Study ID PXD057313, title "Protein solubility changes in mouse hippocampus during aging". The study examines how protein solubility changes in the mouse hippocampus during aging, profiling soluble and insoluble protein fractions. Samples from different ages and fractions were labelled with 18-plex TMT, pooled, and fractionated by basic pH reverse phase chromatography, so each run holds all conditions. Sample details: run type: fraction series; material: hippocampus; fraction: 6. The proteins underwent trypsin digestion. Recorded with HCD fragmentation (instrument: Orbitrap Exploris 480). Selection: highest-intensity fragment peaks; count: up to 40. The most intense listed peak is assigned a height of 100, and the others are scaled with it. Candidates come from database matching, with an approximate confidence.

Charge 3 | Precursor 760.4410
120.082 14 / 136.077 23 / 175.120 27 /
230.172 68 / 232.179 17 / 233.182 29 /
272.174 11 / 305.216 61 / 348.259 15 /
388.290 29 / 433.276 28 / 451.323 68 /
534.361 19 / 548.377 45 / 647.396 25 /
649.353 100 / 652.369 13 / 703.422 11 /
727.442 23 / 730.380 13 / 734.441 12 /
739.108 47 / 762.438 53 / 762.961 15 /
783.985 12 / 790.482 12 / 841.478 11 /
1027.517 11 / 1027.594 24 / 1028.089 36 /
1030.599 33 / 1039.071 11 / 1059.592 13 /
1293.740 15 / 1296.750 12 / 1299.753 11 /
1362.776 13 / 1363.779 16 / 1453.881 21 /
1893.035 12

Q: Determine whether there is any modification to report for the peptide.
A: Yes, modified as follows: a TMTpro tag on the N-terminus, a TMTpro tag on K7, oxidation on M10 and a TMTpro tag on K11.

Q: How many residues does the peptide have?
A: Residue count: 11.

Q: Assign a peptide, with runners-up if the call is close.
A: [TMTpro]-QTDIPNK[TMTpro]FEM[Oxidation]K[TMTpro]
P(correct): 0.99

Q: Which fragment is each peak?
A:
120.082 → immonium F
305.216 → tag ion
433.276 → b1
451.323 → y1
534.361 → y2-CH4SO
649.353 → b3
703.422 → b7++
734.441 → a4
739.108 → prec-CH4SO+++
762.438 → b4
841.478 → b9++
1453.881 → y7-CH4SO

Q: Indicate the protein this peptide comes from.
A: E3 ubiquitin-protein ligase NEDD4 (Nedd4, P46935), residues 523 to 533.